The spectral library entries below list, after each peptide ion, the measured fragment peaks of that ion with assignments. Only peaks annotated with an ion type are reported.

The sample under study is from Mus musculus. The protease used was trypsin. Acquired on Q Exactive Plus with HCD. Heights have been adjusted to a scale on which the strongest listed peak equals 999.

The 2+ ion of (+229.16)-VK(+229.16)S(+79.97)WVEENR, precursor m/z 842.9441
112.086	17	imm R-NH3
175.119	52	y(1)
230.170	127	cleaved tag
289.162	72	y(2)
329.239	18	b(1)
418.204	32	y(3)
547.245	17	y(4)
686.500	19	b(2)
690.360	20	b(7)-NH3^2
755.525	24	b(3)-H3PO4
793.956	999	parent-H3PO4^2
832.396	33	y(6)
901.412	16	y(7)-H3PO4
1258.672	14	y(8)-H3PO4
1298.752	21	b(7)-H3PO4
1412.781	20	b(8)-H3PO4
Probability correct: 99%